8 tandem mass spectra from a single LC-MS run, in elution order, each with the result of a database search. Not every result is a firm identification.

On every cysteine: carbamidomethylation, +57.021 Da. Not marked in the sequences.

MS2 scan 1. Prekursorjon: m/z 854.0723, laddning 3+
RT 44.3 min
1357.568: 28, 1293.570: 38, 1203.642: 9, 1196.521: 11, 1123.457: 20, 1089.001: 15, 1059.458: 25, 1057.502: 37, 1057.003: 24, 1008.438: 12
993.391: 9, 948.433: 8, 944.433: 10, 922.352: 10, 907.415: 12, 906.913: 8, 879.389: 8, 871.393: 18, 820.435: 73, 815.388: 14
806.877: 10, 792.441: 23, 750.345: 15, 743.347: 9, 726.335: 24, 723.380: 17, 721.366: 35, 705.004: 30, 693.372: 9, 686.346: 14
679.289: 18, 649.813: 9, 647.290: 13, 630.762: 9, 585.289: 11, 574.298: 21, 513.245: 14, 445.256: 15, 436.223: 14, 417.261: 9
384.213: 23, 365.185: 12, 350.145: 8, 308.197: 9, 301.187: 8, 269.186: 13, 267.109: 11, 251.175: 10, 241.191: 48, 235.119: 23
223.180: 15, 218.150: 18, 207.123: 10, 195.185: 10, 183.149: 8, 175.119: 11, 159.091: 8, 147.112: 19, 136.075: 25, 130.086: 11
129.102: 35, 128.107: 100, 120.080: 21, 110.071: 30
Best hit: [Acetyl]-LLDPPLHEFVPHDEEGQEAM[Oxidation]AK, probability 85%
Molecular formula: C113H170N28O38S
Fragment annotation:
1357.568: 28 y12, 1293.570: 38 y12-CH4SO, 1203.642: 9 b10, 1196.521: 11 y11-CH4SO, 1123.457: 20 y10, 1089.001: 15 y19++, 1059.458: 25 y10-CH4SO, 1057.502: 37 y19-CH4SO++ iso1, 1057.003: 24 y19-CH4SO++, 1008.438: 12 y9
993.391: 9 ?, 948.433: 8 ?, 944.433: 10 y9-CH4SO, 922.352: 10 ?, 907.415: 12 ?, 906.913: 8 ?, 879.389: 8 y8, 871.393: 18 ?, 820.435: 73 ?, 815.388: 14 y8-CH4SO
806.877: 10 ?, 792.441: 23 ?, 750.345: 15 y7, 743.347: 9 ?, 726.335: 24 y19+++, 723.380: 17 int(PLHEFV), 721.366: 35 int(PPLHEF), 705.004: 30 ?, 693.372: 9 ?, 686.346: 14 y7-CH4SO
679.289: 18 y12++, 649.813: 9 ?, 647.290: 13 y12-CH4SO++, 630.762: 9 y11++, 585.289: 11 ?, 574.298: 21 int(PPLHE), 513.245: 14 int(HEFV), 445.256: 15 int(PPLH), 436.223: 14 y4, 417.261: 9 ?
384.213: 23 b3, 365.185: 12 y3, 350.145: 8 int(PHD), 308.197: 9 int(PPL), 301.187: 8 y3-CH4SO, 269.186: 13 b2, 267.109: 11 ?, 251.175: 10 b2-H2O, 241.191: 48 a2, 235.119: 23 ?
223.180: 15 ?, 218.150: 18 y2, 207.123: 10 ?, 195.185: 10 ?, 183.149: 8 ?, 175.119: 11 ?, 159.091: 8 ?, 147.112: 19 y1, 136.075: 25 ?, 130.086: 11 y1-NH3
129.102: 35 y1-H2O, 128.107: 100 a1, 120.080: 21 immonium F, 110.071: 30 immonium H

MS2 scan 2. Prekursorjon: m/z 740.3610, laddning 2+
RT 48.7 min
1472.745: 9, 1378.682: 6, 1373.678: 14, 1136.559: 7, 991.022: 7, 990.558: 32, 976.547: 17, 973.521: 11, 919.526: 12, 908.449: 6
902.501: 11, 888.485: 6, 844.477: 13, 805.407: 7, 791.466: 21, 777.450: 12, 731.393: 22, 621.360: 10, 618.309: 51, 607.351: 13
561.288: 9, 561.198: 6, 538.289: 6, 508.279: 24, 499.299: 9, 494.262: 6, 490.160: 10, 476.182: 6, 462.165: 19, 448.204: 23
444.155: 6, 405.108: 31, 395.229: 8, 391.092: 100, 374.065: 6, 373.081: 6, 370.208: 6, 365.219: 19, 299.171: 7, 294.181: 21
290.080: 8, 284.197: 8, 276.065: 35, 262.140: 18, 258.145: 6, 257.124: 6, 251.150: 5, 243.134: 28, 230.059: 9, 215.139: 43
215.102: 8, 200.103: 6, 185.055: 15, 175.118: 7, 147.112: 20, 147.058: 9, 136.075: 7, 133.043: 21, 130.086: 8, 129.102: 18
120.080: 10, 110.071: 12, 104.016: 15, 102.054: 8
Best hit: CDDVAQGLIE[Methyl]AFK, probability 85%
Molecular formula: C64H102N16O22S
Fragment annotation:
1472.745: 9 ?, 1378.682: 6 ?, 1373.678: 14 ?, 1136.559: 7 ?, 991.022: 7 ?, 990.558: 32 y9, 976.547: 17 ?, 973.521: 11 ?, 919.526: 12 y8, 908.449: 6 ?
902.501: 11 y8-NH3, 888.485: 6 ?, 844.477: 13 ?, 805.407: 7 ?, 791.466: 21 y7, 777.450: 12 ?, 731.393: 22 ?, 621.360: 10 y5, 618.309: 51 ?, 607.351: 13 ?
561.288: 9 ?, 561.198: 6 b5, 538.289: 6 ?, 508.279: 24 y4, 499.299: 9 ?, 494.262: 6 ?, 490.160: 10 b4, 476.182: 6 ?, 462.165: 19 a4, 448.204: 23 ?
444.155: 6 ?, 405.108: 31 ?, 395.229: 8 ?, 391.092: 100 b3, 374.065: 6 ?, 373.081: 6 b3-H2O, 370.208: 6 int(AQGL), 365.219: 19 y3, 299.171: 7 int(VAQ), 294.181: 21 y2
290.080: 8 ?, 284.197: 8 int(GLI), 276.065: 35 b2, 262.140: 18 ?, 258.145: 6 ?, 257.124: 6 int(AQG), 251.150: 5 ?, 243.134: 28 ?, 230.059: 9 ?, 215.139: 43 ?
215.102: 8 ?, 200.103: 6 ?, 185.055: 15 ?, 175.118: 7 ?, 147.112: 20 y1, 147.058: 9 ?, 136.075: 7 ?, 133.043: 21 a1, 130.086: 8 y1-NH3, 129.102: 18 y1-H2O
120.080: 10 immonium F, 110.071: 12 ?, 104.016: 15 ?, 102.054: 8 ?

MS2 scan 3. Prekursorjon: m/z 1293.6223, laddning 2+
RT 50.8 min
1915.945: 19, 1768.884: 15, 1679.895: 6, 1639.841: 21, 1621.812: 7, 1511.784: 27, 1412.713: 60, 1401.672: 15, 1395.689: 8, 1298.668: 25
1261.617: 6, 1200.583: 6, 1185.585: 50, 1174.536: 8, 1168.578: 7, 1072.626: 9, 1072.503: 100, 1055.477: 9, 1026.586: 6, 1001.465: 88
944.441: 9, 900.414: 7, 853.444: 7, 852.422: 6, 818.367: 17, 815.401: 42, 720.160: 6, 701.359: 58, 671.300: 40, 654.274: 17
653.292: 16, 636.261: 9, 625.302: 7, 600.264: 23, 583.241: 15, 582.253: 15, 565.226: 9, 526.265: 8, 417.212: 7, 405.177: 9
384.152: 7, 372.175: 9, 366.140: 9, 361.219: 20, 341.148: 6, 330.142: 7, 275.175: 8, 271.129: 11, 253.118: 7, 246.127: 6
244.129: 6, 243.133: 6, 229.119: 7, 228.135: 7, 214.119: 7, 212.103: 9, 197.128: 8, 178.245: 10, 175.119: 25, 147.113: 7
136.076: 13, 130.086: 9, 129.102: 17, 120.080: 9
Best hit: [Acetyl]-VETNGGAFEQVNLLAGENPNESVR, probability 60%
Fragment annotation:
1915.945: 19 y17, 1768.884: 15 y16, 1679.895: 6 ?, 1639.841: 21 y15, 1621.812: 7 ?, 1511.784: 27 y14, 1412.713: 60 y13, 1401.672: 15 b13, 1395.689: 8 y13-NH3, 1298.668: 25 y12
1261.617: 6 ?, 1200.583: 6 ?, 1185.585: 50 y11, 1174.536: 8 b11, 1168.578: 7 ?, 1072.626: 9 ?, 1072.503: 100 y10, 1055.477: 9 y10-NH3, 1026.586: 6 ?, 1001.465: 88 y9
944.441: 9 y8, 900.414: 7 ?, 853.444: 7 ?, 852.422: 6 ?, 818.367: 17 b8, 815.401: 42 y7, 720.160: 6 ?, 701.359: 58 y6, 671.300: 40 b7, 654.274: 17 b7-NH3
653.292: 16 b7-H2O, 636.261: 9 ?, 625.302: 7 ?, 600.264: 23 b6, 583.241: 15 b6-NH3, 582.253: 15 b6-H2O, 565.226: 9 ?, 526.265: 8 ?, 417.212: 7 ?, 405.177: 9 int(FEQ)
384.152: 7 ?, 372.175: 9 b3, 366.140: 9 ?, 361.219: 20 y3, 341.148: 6 int(ENP), 330.142: 7 int(TNGG), 275.175: 8 ?, 271.129: 11 b2, 253.118: 7 b2-H2O, 246.127: 6 ?
244.129: 6 ?, 243.133: 6 a2, 229.119: 7 ?, 228.135: 7 int(QV), 214.119: 7 int(VN), 212.103: 9 int(NP), 197.128: 8 ?, 178.245: 10 ?, 175.119: 25 y1, 147.113: 7 ?
136.076: 13 ?, 130.086: 9 ?, 129.102: 17 ?, 120.080: 9 immonium F

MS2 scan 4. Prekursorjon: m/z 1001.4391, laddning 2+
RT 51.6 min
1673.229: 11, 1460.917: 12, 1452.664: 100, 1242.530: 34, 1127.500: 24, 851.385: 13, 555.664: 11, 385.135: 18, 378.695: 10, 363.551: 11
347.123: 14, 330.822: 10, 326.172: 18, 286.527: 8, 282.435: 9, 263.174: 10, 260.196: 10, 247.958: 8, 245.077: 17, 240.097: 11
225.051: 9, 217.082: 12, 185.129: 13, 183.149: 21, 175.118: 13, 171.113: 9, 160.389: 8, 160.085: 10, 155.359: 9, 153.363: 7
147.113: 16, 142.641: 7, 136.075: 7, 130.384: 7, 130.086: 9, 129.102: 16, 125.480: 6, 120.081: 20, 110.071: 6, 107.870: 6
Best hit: DETGFPLDFETEGEFP[Oxidation]R, probability 35%
Fragment annotation:
1673.229: 11 ?, 1460.917: 12 ?, 1452.664: 100 y12, 1242.530: 34 y10, 1127.500: 24 y9, 851.385: 13 y7, 555.664: 11 ?, 385.135: 18 b4-H2O, 378.695: 10 ?, 363.551: 11 ?
347.123: 14 ?, 330.822: 10 ?, 326.172: 18 int(PLD), 286.527: 8 ?, 282.435: 9 ?, 263.174: 10 ?, 260.196: 10 ?, 247.958: 8 ?, 245.077: 17 b2, 240.097: 11 ?
225.051: 9 ?, 217.082: 12 a2, 185.129: 13 ?, 183.149: 21 ?, 175.118: 13 y1, 171.113: 9 ?, 160.389: 8 ?, 160.085: 10 ?, 155.359: 9 ?, 153.363: 7 ?
147.113: 16 ?, 142.641: 7 ?, 136.075: 7 ?, 130.384: 7 ?, 130.086: 9 ?, 129.102: 16 ?, 125.480: 6 ?, 120.081: 20 immonium F, 110.071: 6 ?, 107.870: 6 ?

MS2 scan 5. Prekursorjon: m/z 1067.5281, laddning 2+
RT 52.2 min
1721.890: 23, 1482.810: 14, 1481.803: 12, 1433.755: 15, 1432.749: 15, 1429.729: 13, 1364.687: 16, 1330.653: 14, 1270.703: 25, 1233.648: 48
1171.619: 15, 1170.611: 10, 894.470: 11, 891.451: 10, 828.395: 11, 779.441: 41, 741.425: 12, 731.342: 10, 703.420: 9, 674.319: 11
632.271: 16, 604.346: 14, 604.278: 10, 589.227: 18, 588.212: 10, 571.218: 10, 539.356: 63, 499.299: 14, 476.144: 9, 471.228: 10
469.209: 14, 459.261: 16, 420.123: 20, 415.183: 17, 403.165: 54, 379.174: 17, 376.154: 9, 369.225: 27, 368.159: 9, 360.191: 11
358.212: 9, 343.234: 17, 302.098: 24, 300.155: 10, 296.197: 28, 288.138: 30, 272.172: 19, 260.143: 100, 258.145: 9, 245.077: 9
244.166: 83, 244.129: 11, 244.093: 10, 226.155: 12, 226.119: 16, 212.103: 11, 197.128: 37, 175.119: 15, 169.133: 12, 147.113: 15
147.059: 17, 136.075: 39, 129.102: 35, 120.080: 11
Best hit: [Carbamyl]-MLDEGIYVTGFYYPVVPK, probability 85%
Molecular formula: C102H148N20O28S
Fragment annotation:
1721.890: 23 ?, 1482.810: 14 ?, 1481.803: 12 ?, 1433.755: 15 y12 iso1, 1432.749: 15 y12, 1429.729: 13 ?, 1364.687: 16 ?, 1330.653: 14 ?, 1270.703: 25 ?, 1233.648: 48 ?
1171.619: 15 ?, 1170.611: 10 y10, 894.470: 11 ?, 891.451: 10 ?, 828.395: 11 ?, 779.441: 41 ?, 741.425: 12 ?, 731.342: 10 ?, 703.420: 9 ?, 674.319: 11 ?
632.271: 16 ?, 604.346: 14 ?, 604.278: 10 ?, 589.227: 18 b5, 588.212: 10 ?, 571.218: 10 b5-H2O, 539.356: 63 y5, 499.299: 14 ?, 476.144: 9 ?, 471.228: 10 ?
469.209: 14 int(TGFY), 459.261: 16 int(YPVV), 420.123: 20 ?, 415.183: 17 int(LDEG), 403.165: 54 b3, 379.174: 17 ?, 376.154: 9 ?, 369.225: 27 ?, 368.159: 9 int(GFY), 360.191: 11 int(YPV)
358.212: 9 ?, 343.234: 17 y3, 302.098: 24 int(DEG), 300.155: 10 int(EGI), 296.197: 28 int(PVV), 288.138: 30 b2, 272.172: 19 ?, 260.143: 100 a2, 258.145: 9 int(VTG), 245.077: 9 ?
244.166: 83 y2, 244.129: 11 ?, 244.093: 10 ?, 226.155: 12 y2-H2O, 226.119: 16 ?, 212.103: 11 ?, 197.128: 37 ?, 175.119: 15 ?, 169.133: 12 ?, 147.113: 15 y1
147.059: 17 a1, 136.075: 39 immonium Y, 129.102: 35 y1-H2O, 120.080: 11 immonium F

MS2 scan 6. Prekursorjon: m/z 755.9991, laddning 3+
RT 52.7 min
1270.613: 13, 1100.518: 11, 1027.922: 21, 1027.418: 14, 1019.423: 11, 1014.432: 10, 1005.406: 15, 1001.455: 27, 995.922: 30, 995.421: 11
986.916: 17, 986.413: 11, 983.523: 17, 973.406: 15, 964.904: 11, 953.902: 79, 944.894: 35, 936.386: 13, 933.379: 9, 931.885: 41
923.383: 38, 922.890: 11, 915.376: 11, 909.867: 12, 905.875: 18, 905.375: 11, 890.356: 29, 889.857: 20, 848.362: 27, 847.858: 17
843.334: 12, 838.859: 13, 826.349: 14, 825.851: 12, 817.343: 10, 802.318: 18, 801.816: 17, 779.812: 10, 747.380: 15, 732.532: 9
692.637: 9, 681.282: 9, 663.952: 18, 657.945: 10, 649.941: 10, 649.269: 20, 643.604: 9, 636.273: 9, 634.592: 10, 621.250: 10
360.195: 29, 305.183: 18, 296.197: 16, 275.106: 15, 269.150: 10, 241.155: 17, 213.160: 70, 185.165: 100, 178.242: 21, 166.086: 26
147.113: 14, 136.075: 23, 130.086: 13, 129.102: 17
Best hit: LVM[Oxidation]PDTSNVLQWFCTDGTK, carrying a calcium ion in place of two protons (+37.947 Da) at an undetermined site, probability 40%
Fragment annotation:
1270.613: 13 ?, 1100.518: 11 ?, 1027.922: 21 y17++ iso1, 1027.418: 14 y17++, 1019.423: 11 ?, 1014.432: 10 y8, 1005.406: 15 ?, 1001.455: 27 ?, 995.922: 30 ?, 995.421: 11 y17-CH4SO++
986.916: 17 ?, 986.413: 11 ?, 983.523: 17 ?, 973.406: 15 ?, 964.904: 11 ?, 953.902: 79 y16++, 944.894: 35 y16-H2O++, 936.386: 13 ?, 933.379: 9 ?, 931.885: 41 ?
923.383: 38 ?, 922.890: 11 ?, 915.376: 11 ?, 909.867: 12 ?, 905.875: 18 y15++ iso1, 905.375: 11 y15++, 890.356: 29 ?, 889.857: 20 ?, 848.362: 27 ?, 847.858: 17 ?
843.334: 12 ?, 838.859: 13 ?, 826.349: 14 ?, 825.851: 12 ?, 817.343: 10 ?, 802.318: 18 ?, 801.816: 17 ?, 779.812: 10 ?, 747.380: 15 ?, 732.532: 9 ?
692.637: 9 ?, 681.282: 9 y6, 663.952: 18 ?, 657.945: 10 ?, 649.941: 10 ?, 649.269: 20 ?, 643.604: 9 ?, 636.273: 9 y16+++, 634.592: 10 ?, 621.250: 10 ?
360.195: 29 b3, 305.183: 18 y3, 296.197: 16 b3-CH4SO, 275.106: 15 ?, 269.150: 10 ?, 241.155: 17 ?, 213.160: 70 b2, 185.165: 100 a2, 178.242: 21 ?, 166.086: 26 ?
147.113: 14 y1, 136.075: 23 ?, 130.086: 13 y1-NH3, 129.102: 17 y1-H2O

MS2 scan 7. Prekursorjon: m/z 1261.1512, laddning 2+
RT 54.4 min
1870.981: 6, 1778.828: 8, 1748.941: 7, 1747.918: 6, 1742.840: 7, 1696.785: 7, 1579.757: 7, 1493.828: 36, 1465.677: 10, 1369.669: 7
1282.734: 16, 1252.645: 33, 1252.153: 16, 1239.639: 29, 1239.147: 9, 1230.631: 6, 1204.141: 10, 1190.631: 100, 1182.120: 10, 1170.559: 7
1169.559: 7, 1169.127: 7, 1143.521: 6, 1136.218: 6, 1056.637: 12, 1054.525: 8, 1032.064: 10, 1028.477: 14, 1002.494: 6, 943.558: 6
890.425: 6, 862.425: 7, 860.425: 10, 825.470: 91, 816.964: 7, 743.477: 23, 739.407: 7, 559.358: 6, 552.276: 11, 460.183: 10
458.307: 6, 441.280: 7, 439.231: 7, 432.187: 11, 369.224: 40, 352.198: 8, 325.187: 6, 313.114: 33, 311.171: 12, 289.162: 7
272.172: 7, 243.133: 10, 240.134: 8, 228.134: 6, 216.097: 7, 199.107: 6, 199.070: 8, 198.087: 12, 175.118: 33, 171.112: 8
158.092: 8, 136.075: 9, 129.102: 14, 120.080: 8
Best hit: [Delta:H(2)C(2)]-DGNFPTVDRPNPEIAEALTLGLR, probability 85%
Fragment annotation:
1870.981: 6 ?, 1778.828: 8 b16, 1748.941: 7 ?, 1747.918: 6 y16-NH3, 1742.840: 7 ?, 1696.785: 7 ?, 1579.757: 7 ?, 1493.828: 36 y14, 1465.677: 10 b13, 1369.669: 7 ?
1282.734: 16 y12, 1252.645: 33 precursor-NH3++, 1252.153: 16 precursor-H2O++, 1239.639: 29 ?, 1239.147: 9 ?, 1230.631: 6 ?, 1204.141: 10 ?, 1190.631: 100 y22++, 1182.120: 10 y22-NH3++, 1170.559: 7 ?
1169.559: 7 ?, 1169.127: 7 ?, 1143.521: 6 ?, 1136.218: 6 ?, 1056.637: 12 y10, 1054.525: 8 ?, 1032.064: 10 ?, 1028.477: 14 b9, 1002.494: 6 ?, 943.558: 6 y9
890.425: 6 ?, 862.425: 7 ?, 860.425: 10 ?, 825.470: 91 y15++, 816.964: 7 y15-NH3++, 743.477: 23 y7, 739.407: 7 ?, 559.358: 6 y5, 552.276: 11 ?, 460.183: 10 b4
458.307: 6 y4, 441.280: 7 y4-NH3, 439.231: 7 ?, 432.187: 11 a4, 369.224: 40 ?, 352.198: 8 ?, 325.187: 6 ?, 313.114: 33 b3, 311.171: 12 ?, 289.162: 7 ?
272.172: 7 ?, 243.133: 10 int(EI), 240.134: 8 ?, 228.134: 6 ?, 216.097: 7 ?, 199.107: 6 int(PT), 199.070: 8 b2, 198.087: 12 ?, 175.118: 33 y1, 171.112: 8 int(LG)
158.092: 8 y1-NH3, 136.075: 9 ?, 129.102: 14 ?, 120.080: 8 immonium F

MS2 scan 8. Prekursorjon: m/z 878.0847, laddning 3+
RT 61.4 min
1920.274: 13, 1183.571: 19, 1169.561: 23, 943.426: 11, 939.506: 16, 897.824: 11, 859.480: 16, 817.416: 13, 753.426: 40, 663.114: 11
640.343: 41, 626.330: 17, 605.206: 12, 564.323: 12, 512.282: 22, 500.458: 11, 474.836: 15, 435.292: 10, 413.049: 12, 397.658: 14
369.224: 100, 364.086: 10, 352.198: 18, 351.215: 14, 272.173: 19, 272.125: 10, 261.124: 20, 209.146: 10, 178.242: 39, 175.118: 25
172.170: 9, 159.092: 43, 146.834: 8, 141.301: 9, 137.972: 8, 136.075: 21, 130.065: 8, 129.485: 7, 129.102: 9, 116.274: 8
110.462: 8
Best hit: WTDKVMELMDTVDEWIQE[Methyl]PPR, probability 40%
Fragment annotation:
1920.274: 13 ?, 1183.571: 19 y9, 1169.561: 23 ?, 943.426: 11 ?, 939.506: 16 y7, 897.824: 11 ?, 859.480: 16 ?, 817.416: 13 ?, 753.426: 40 y6, 663.114: 11 ?
640.343: 41 y5, 626.330: 17 ?, 605.206: 12 ?, 564.323: 12 ?, 512.282: 22 y4, 500.458: 11 ?, 474.836: 15 ?, 435.292: 10 ?, 413.049: 12 ?, 397.658: 14 ?
369.224: 100 y3, 364.086: 10 ?, 352.198: 18 y3-NH3, 351.215: 14 y3-H2O, 272.173: 19 y2, 272.125: 10 int(QE[Methyl]), 261.124: 20 ?, 209.146: 10 ?, 178.242: 39 ?, 175.118: 25 y1
172.170: 9 ?, 159.092: 43 immonium W, 146.834: 8 ?, 141.301: 9 ?, 137.972: 8 ?, 136.075: 21 ?, 130.065: 8 ?, 129.485: 7 ?, 129.102: 9 ?, 116.274: 8 ?
110.462: 8 ?

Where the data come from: Sample species: Prevotella intermedia ATCC 25611 = DSM 20706. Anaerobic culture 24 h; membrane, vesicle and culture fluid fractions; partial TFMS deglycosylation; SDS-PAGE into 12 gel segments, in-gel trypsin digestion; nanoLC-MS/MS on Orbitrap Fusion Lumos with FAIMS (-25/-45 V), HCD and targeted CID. Conditions of this sample: strain: ATCC 25611; medium: brain-heart infusion and tryptic soy broth with hemin, vitamin K and cysteine; time: 24 h growth. Digestion enzyme: trypsin. The data come from Orbitrap Fusion Lumos.